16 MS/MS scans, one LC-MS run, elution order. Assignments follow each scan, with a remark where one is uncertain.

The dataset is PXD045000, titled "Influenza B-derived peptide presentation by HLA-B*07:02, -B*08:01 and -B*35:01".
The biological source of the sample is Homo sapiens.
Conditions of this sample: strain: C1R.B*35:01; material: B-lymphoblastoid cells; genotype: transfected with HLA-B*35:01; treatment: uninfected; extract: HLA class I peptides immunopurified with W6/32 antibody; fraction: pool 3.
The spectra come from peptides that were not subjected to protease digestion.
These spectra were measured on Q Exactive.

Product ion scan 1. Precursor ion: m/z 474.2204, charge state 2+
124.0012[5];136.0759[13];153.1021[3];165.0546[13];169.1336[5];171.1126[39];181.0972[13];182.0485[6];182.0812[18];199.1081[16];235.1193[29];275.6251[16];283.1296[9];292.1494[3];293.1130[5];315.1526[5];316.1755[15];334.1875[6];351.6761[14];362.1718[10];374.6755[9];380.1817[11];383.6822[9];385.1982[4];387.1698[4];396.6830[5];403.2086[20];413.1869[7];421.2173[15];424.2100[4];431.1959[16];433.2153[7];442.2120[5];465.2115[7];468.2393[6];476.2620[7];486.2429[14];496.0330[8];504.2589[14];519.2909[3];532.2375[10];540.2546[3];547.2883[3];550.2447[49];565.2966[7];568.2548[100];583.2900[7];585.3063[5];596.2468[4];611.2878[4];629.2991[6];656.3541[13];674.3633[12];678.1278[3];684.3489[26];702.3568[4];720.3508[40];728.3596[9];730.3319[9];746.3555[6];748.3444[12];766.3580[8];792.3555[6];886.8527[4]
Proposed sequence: HPVSM[Oxidation]PTY, 99%
Modifications: oxidation on M5; Protein's organism: Homo sapiens; Precursor neutral mass: 946.426 Da; Residues the ladder does not order: H1-P2
Explained peaks: {"136.0759": "Y immonium", "171.1126": "internal PT-CO", "181.0972": "internal PT-H2O", "182.0812": "y1", "199.1081": "internal PT", "235.1193": "b2", "275.6251": "b5-H2O++", "283.1296": "y2", "316.1755": "b3-H2O", "334.1875": "b3", "362.1718": "y3-H2O", "374.6755": "b7-H2O++", "380.1817": "y3", "383.6822": "b7++", "403.2086": "b4-H2O", "421.2173": "b4", "431.1959": "internal PVSM[Oxidation]", "465.2115": "p-H2O++", "504.2589": "b5-CH4SO", "550.2447": "b5-H2O", "568.2548": "b5", "629.2991": "internal PVSM[Oxidation]PT", "702.3568": "b7-CH4SO", "748.3444": "b7-H2O", "766.3580": "b7", "792.3555": "y7-H2O"}

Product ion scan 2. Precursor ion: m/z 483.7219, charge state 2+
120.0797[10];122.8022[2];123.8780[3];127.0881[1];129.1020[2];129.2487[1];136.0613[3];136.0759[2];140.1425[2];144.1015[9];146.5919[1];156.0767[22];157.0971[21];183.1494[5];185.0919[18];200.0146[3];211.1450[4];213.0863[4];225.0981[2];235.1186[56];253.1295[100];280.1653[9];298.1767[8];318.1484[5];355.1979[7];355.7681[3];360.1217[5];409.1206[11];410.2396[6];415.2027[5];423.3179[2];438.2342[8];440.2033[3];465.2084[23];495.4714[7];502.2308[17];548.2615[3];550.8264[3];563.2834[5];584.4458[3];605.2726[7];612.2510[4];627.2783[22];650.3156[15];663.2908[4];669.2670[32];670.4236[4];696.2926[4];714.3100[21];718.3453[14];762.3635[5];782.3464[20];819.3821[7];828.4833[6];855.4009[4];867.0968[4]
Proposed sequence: SPLGM[Oxidation]PDPH, 99%
Modifications: oxidation on M5; Protein's organism: Homo sapiens; Precursor neutral mass: 965.429 Da; Residues the ladder does not order: P6-D7
Explained peaks: {"156.0767": "y1", "157.0971": "a2", "183.1494": "internal PL-CO", "185.0919": "b2", "211.1450": "internal PL", "213.0863": "internal PD", "235.1186": "y2-H2O", "253.1295": "y2", "280.1653": "b3-H2O", "298.1767": "b3", "318.1484": "internal LGM[Oxidation]", "355.1979": "b4", "360.1217": "internal M[Oxidation]PD", "415.2027": "internal PLGM[Oxidation]", "438.2342": "b5-CH4SO", "440.2033": "y8++", "465.2084": "y4", "502.2308": "b5", "612.2510": "y5", "627.2783": "internal PLGM[Oxidation]PD", "650.3156": "b7-CH4SO", "669.2670": "y6", "696.2926": "b7-H2O", "714.3100": "b7", "782.3464": "y7"}

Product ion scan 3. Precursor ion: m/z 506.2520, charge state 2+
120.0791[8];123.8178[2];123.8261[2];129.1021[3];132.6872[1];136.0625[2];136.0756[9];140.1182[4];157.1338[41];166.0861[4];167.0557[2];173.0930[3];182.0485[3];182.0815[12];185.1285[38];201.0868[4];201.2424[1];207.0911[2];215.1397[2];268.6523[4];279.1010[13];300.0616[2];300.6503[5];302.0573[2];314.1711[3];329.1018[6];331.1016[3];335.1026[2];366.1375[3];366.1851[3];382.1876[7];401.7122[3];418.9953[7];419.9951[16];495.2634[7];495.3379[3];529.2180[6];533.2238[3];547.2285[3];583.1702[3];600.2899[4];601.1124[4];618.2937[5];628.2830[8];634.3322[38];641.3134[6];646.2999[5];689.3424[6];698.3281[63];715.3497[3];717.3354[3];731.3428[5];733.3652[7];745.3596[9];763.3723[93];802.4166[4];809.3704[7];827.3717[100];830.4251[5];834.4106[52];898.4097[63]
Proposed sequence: LAEGGRM[Oxidation]VY, 99%
Modifications: oxidation on M7; Protein's organism: Homo sapiens; Precursor neutral mass: 1010.489 Da; Residues the ladder does not order: G5-V8
Explained peaks: {"136.0756": "Y immonium", "157.1338": "a2", "173.0930": "internal AE-CO", "182.0815": "y1", "185.1285": "b2", "201.0868": "internal AE", "314.1711": "b3", "634.3322": "y6-CH4SO", "641.3134": "y5", "698.3281": "y6", "763.3723": "y7-CH4SO", "809.3704": "y7-H2O", "827.3717": "y7", "830.4251": "b8", "834.4106": "y8-CH4SO", "898.4097": "y8"}

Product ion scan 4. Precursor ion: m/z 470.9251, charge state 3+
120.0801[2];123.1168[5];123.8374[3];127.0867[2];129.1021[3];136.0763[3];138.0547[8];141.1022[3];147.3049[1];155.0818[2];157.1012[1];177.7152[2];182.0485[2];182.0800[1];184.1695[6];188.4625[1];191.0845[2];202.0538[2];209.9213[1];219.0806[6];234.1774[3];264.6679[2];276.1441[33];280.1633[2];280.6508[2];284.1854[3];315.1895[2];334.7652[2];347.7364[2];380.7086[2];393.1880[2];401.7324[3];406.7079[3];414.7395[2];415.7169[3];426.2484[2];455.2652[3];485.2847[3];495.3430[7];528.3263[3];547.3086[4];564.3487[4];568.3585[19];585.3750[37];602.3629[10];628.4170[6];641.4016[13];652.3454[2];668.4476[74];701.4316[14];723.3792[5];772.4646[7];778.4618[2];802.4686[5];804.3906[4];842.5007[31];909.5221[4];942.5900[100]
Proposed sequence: AM[Oxidation]VPSHAVVARTVG, 90%
Modifications: oxidation on M2; Protein's organism: Bos taurus; Precursor neutral mass: 1409.753 Da; Residues the ladder does not order: A1-M2, P4-S5, V9-G14
Explained peaks: {"155.0818": "b2-CH4SO", "191.0845": "a2", "219.0806": "b2", "455.2652": "y9++", "485.2847": "y5-H2O", "547.3086": "y11++", "602.3629": "y6", "701.4316": "y7", "772.4646": "y8", "909.5221": "y9"}

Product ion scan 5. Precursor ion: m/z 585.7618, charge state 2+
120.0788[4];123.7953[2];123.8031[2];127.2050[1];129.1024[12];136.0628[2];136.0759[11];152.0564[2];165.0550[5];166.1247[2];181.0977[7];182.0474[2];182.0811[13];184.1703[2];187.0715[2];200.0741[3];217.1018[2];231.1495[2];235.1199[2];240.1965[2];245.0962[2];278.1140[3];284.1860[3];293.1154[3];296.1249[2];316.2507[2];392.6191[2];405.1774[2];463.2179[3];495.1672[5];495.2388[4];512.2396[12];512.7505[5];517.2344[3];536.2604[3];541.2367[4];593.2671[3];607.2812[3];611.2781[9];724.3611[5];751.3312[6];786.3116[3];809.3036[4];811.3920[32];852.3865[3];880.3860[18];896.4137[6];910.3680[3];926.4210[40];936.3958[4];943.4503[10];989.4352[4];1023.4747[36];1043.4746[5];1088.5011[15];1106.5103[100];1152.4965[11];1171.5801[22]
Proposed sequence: M[Oxidation]PDSLRSGEY, 99%
Modifications: oxidation on M1; Protein's organism: Homo sapiens; Precursor neutral mass: 1169.509 Da; Residues the ladder does not order: R6-E9
Explained peaks: {"136.0759": "Y immonium", "181.0977": "b2-CH4SO", "182.0811": "y1", "217.1018": "a2", "245.0962": "b2", "293.1154": "y2-H2O", "296.1249": "b3-CH4SO", "512.2396": "y9++", "593.2671": "y5-H2O", "611.2781": "y5", "724.3611": "y6", "811.3920": "y7", "926.4210": "y8", "989.4352": "b9", "1023.4747": "y9"}

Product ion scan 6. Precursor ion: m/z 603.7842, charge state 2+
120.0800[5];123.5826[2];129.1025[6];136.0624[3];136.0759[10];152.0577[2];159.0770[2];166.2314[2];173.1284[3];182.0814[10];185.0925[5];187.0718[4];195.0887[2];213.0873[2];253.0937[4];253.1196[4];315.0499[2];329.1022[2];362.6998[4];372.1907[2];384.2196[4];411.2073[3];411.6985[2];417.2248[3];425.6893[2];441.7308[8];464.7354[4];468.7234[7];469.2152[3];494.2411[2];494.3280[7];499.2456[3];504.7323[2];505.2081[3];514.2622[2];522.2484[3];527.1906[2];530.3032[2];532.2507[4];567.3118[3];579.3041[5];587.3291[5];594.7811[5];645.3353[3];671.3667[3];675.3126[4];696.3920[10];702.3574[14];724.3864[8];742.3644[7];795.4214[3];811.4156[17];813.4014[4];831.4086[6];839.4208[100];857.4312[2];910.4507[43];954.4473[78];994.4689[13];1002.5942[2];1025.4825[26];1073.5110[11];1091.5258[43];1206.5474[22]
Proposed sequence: DPYRLGHDAY, 99%
Modifications: none; Protein's organism: Homo sapiens; Precursor neutral mass: 1205.554 Da; Residues the ladder does not order: none
Explained peaks: {"136.0759": "Y immonium", "159.0770": "internal DA-CO", "182.0814": "y1", "185.0925": "a2", "187.0718": "internal DA", "195.0887": "internal GH", "213.0873": "b2", "253.0937": "internal HD", "253.1196": "y2", "411.2073": "b7-H2O++", "411.6985": "b7-NH3++", "417.2248": "internal PYR", "468.7234": "b8-H2O++", "469.2152": "b8-NH3++", "504.7323": "b9-NH3++", "505.2081": "y4", "532.2507": "b4", "587.3291": "internal PYRLG", "594.7811": "p-H2O++", "645.3353": "b5", "675.3126": "y6", "702.3574": "b6", "724.3864": "internal PYRLGH", "813.4014": "y7-H2O", "831.4086": "y7", "839.4208": "b7", "954.4473": "b8", "994.4689": "y8", "1025.4825": "b9", "1073.5110": "y9-H2O", "1091.5258": "y9", "1206.5474": "p"}

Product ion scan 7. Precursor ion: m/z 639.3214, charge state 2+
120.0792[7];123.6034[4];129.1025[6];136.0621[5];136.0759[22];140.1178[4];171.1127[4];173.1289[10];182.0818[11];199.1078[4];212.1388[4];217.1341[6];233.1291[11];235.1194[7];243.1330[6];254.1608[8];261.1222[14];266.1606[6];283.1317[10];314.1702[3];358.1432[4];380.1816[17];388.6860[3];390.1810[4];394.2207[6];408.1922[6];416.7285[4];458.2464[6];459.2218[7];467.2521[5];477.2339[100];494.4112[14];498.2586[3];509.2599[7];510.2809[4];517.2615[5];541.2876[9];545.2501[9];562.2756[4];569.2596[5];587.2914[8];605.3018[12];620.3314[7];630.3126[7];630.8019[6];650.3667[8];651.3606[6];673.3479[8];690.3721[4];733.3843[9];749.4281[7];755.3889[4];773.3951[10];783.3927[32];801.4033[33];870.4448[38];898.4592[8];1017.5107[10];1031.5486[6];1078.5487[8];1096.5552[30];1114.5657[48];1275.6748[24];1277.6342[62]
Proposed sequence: YPFHKQPPTY, 99%
Modifications: none; Protein's organism: Homo sapiens; Precursor neutral mass: 1276.628 Da; Residues the ladder does not order: none
Explained peaks: {"120.0792": "F immonium", "136.0759": "Y immonium", "171.1127": "internal PT-CO", "182.0818": "y1", "199.1078": "internal PT", "233.1291": "a2", "261.1222": "b2", "266.1606": "internal HK", "283.1317": "y2", "380.1816": "y3", "390.1810": "b3-H2O", "394.2207": "internal HKQ", "408.1922": "b3", "459.2218": "y4-H2O", "477.2339": "y4", "498.2586": "b8++", "509.2599": "y8++", "510.2809": "internal PFHK", "541.2876": "internal FHKQ", "545.2501": "b4", "630.3126": "p-H2O++", "630.8019": "p-NH3++", "673.3479": "b5", "733.3843": "y6", "783.3927": "b6-H2O", "801.4033": "b6", "870.4448": "y7", "898.4592": "b7", "1017.5107": "y8", "1078.5487": "b9-H2O", "1096.5552": "b9", "1114.5657": "y9", "1277.6342": "p"}

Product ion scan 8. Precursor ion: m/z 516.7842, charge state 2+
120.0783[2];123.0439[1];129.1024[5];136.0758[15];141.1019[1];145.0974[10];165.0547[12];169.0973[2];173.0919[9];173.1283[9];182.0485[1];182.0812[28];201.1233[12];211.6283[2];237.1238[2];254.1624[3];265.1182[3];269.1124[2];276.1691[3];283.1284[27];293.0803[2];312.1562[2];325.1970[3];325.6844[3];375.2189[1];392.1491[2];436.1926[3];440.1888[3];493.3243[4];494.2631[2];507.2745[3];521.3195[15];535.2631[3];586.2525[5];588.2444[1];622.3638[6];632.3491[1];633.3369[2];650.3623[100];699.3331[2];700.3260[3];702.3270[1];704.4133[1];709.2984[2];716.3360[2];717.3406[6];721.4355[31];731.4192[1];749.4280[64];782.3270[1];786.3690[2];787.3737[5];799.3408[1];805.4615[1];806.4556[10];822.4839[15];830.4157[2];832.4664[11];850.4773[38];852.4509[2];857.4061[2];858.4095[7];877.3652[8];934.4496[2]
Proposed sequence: unknown
Precursor neutral mass: 1031.554 Da

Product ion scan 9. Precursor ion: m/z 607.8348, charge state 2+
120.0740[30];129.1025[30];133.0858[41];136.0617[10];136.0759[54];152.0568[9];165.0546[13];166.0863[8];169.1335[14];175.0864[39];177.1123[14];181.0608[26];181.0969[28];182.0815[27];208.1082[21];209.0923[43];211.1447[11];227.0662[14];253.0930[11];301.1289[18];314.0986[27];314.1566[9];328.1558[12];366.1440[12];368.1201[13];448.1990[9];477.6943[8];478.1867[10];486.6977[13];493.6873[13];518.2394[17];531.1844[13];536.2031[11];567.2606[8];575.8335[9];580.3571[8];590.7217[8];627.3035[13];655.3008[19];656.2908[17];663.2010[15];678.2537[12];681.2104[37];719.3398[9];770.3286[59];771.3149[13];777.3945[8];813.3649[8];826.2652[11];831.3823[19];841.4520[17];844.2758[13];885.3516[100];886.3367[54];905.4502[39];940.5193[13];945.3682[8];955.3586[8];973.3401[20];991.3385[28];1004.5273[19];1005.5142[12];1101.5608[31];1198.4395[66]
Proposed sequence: LPVQDRNLM[Oxidation]L, 90%
Modifications: oxidation on M9; Protein's organism: Homo sapiens; Precursor neutral mass: 1213.655 Da; Residues the ladder does not order: D5-L10
Explained peaks: {"211.1447": "b2", "575.8335": "p-CH4SO++", "777.3945": "y6", "841.4520": "y7-CH4SO", "905.4502": "y7", "940.5193": "y8-CH4SO", "1004.5273": "y8", "1101.5608": "y9"}

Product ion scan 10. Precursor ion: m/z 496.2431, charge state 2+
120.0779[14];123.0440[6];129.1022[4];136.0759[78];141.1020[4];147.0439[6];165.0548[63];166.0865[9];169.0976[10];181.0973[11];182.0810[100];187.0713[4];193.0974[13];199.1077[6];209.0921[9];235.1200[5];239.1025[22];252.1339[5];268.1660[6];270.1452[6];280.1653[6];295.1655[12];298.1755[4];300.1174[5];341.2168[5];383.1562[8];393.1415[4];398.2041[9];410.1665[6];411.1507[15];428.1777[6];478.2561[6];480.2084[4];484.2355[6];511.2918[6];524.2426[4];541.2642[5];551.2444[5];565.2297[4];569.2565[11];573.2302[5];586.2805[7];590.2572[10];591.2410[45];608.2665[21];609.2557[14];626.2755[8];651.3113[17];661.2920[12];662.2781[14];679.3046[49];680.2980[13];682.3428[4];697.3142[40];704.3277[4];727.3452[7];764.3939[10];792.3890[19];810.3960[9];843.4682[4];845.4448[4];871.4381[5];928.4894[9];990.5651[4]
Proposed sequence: QPDSPTALY, 99%
Modifications: none; Protein's organism: Homo sapiens; Precursor neutral mass: 990.472 Da; Residues the ladder does not order: Q1-S4, P5-T6
Explained peaks: {"136.0759": "Y immonium", "181.0973": "internal PT-H2O", "182.0810": "y1", "199.1077": "internal PT", "209.0921": "b2-NH3", "252.1339": "internal PTA-H2O", "270.1452": "internal PTA", "295.1655": "y2", "300.1174": "internal PDS", "410.1665": "b4-H2O", "411.1507": "b4-NH3", "428.1777": "b4", "569.2565": "internal PDSPTA", "608.2665": "b6-H2O", "609.2557": "b6-NH3", "626.2755": "b6", "679.3046": "b7-H2O", "697.3142": "b7", "792.3890": "b8-H2O", "810.3960": "b8"}

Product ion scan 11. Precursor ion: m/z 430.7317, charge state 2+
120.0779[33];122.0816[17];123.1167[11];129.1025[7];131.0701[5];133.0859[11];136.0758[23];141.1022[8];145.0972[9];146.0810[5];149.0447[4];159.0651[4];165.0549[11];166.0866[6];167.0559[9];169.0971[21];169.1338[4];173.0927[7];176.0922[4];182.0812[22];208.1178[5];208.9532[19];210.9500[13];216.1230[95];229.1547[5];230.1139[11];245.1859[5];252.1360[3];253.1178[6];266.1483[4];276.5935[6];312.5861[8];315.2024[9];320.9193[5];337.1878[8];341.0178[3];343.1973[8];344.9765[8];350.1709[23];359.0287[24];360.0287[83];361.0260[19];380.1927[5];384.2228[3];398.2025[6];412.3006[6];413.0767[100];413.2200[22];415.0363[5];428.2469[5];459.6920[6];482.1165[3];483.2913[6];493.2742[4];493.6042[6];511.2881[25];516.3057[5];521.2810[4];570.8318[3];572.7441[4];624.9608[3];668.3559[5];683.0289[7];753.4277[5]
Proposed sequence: TAGIPAPAY, 99%
Modifications: none; Protein's organism: Homo sapiens; Precursor neutral mass: 859.449 Da; Residues the ladder does not order: T1-A2, P5-A6
Explained peaks: {"136.0758": "Y immonium", "145.0972": "a2", "173.0927": "b2", "182.0812": "y1", "230.1139": "b3", "253.1178": "y2", "315.2024": "a4", "343.1973": "b4", "350.1709": "y3", "483.2913": "a6", "493.2742": "b6-H2O", "511.2881": "b6"}

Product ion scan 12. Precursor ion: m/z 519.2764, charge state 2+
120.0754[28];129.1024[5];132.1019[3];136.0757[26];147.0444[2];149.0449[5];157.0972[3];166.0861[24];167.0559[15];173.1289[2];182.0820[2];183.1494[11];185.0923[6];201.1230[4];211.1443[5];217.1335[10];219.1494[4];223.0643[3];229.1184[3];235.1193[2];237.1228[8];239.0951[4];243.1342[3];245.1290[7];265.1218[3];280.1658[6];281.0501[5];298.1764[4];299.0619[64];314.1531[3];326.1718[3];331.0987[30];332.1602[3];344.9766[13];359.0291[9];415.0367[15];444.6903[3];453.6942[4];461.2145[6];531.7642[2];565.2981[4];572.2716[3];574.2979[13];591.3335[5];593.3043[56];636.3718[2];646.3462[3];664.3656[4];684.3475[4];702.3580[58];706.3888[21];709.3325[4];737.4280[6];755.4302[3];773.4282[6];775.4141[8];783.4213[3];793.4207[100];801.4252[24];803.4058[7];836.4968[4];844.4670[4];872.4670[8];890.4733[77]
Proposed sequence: HPPELQVAF, 99%
Modifications: none; Protein's organism: Homo sapiens; Precursor neutral mass: 1036.538 Da; Residues the ladder does not order: H1-P2, P3-E4
Explained peaks: {"166.0861": "y1", "235.1193": "b2", "237.1228": "y2", "461.2145": "b4", "565.2981": "internal PPELQ", "574.2979": "b5", "664.3656": "internal PPELQV", "684.3475": "b6-H2O", "702.3580": "b6", "773.4282": "a7", "783.4213": "b7-H2O", "801.4252": "b7", "844.4670": "a8", "872.4670": "b8"}

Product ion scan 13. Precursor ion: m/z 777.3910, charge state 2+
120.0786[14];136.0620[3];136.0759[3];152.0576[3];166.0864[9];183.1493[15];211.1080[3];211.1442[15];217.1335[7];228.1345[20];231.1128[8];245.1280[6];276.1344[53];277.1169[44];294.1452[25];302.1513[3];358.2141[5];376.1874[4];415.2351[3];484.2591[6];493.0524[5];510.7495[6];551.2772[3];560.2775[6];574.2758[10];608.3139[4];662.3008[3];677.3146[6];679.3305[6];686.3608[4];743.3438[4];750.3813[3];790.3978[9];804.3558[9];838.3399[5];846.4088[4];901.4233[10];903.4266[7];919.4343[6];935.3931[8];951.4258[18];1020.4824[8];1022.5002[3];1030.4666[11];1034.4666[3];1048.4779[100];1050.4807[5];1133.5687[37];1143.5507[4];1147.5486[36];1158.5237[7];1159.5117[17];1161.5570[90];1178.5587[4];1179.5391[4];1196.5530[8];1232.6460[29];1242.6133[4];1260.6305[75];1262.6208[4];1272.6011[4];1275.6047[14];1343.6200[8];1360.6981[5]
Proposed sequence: GLPFGCSKEEIVQF, 99%
Modifications: none; Precursor neutral mass: 1552.767 Da; Residues the ladder does not order: G1-F4, G5-S7
Explained peaks: {"120.0786": "F immonium", "166.0864": "y1", "183.1493": "internal LP-CO", "211.1442": "internal LP", "217.1335": "internal PF-CO", "228.1345": "internal VQ", "245.1280": "internal PF", "276.1344": "y2-H2O", "277.1169": "y2-NH3", "294.1452": "y2", "302.1513": "internal PFG", "358.2141": "internal LPF", "376.1874": "y3-NH3", "415.2351": "b4", "662.3008": "b7", "790.3978": "b8", "901.4233": "b9-H2O", "919.4343": "b9", "1020.4824": "a10", "1030.4666": "b10-H2O", "1048.4779": "b10", "1133.5687": "a11", "1143.5507": "b11-H2O", "1161.5570": "b11", "1242.6133": "b12-H2O", "1260.6305": "b12"}

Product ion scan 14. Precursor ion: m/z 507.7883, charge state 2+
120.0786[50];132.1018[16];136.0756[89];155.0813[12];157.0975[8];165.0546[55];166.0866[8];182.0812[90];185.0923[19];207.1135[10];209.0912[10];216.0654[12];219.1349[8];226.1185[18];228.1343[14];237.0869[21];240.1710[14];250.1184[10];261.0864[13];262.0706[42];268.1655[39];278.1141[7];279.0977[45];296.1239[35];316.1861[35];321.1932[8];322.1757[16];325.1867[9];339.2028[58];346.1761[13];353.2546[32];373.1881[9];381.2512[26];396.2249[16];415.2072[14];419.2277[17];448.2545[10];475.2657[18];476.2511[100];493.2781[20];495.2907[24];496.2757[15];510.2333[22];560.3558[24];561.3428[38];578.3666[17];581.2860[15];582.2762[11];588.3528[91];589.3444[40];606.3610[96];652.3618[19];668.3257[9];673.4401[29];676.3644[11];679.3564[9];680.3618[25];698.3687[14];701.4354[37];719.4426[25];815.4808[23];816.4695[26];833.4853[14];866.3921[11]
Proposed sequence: LPQGPLVQY, 95%
Modifications: none; Protein's organism: Homo sapiens; Precursor neutral mass: 1013.562 Da; Residues the ladder does not order: L1-Q3, V7-Q8
Explained peaks: {"136.0756": "Y immonium", "155.0813": "internal GP", "182.0812": "y1", "226.1185": "internal PQ", "228.1343": "internal VQ", "268.1655": "internal GPL", "321.1932": "b3-H2O", "322.1757": "b3-NH3", "339.2028": "b3", "396.2249": "b4", "475.2657": "b5-H2O", "476.2511": "b5-NH3", "493.2781": "b5", "578.3666": "a6", "588.3528": "b6-H2O", "606.3610": "b6", "676.3644": "y6", "815.4808": "b8-H2O", "816.4695": "b8-NH3", "833.4853": "b8"}

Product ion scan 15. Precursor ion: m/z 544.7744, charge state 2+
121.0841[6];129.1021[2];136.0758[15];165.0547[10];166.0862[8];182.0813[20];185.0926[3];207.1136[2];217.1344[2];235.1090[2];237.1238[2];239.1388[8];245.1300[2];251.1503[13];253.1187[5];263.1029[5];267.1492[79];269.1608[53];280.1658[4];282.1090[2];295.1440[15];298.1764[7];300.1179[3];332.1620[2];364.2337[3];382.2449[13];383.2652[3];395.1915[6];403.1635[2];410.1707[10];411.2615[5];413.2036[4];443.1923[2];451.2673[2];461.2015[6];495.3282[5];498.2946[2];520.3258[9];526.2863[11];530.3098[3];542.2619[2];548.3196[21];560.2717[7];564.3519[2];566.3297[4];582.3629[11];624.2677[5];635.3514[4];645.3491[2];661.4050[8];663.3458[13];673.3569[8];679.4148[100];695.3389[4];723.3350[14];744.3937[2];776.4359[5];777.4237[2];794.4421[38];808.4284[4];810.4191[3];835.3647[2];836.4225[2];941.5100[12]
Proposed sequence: YPFSEVLAY, 90%
Modifications: none; Protein's organism: Homo sapiens; Precursor neutral mass: 1087.534 Da; Residues the ladder does not order: Y1-E5
Explained peaks: {"136.0758": "Y immonium", "182.0813": "y1", "235.1090": "y2-H2O", "253.1187": "y2", "624.2677": "b5", "695.3389": "a6", "723.3350": "b6", "808.4284": "a7", "836.4225": "b7"}
Probable second peptide in the scan: FFDPSLLHL, 2+, precursor 544.80. Ions: y2 269.1608, b2 295.1440, y3 382.2449, b3 410.1707, y4 495.3282, y5 582.3629, y6 679.4148, y7 794.4421, y8 941.5100

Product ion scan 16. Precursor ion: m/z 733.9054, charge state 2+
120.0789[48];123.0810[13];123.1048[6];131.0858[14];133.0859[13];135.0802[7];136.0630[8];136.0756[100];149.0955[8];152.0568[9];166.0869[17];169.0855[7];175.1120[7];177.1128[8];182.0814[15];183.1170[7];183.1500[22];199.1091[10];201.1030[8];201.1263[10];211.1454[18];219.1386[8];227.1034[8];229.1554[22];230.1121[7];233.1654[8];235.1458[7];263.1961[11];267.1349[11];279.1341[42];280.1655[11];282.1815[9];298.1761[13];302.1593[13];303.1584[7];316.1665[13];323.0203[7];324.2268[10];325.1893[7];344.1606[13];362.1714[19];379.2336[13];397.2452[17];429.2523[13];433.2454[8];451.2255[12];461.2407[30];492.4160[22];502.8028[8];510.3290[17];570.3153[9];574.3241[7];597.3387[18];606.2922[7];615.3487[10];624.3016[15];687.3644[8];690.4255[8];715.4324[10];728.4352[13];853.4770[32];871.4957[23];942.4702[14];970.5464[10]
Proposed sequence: unassigned
Precursor neutral mass: 1465.796 Da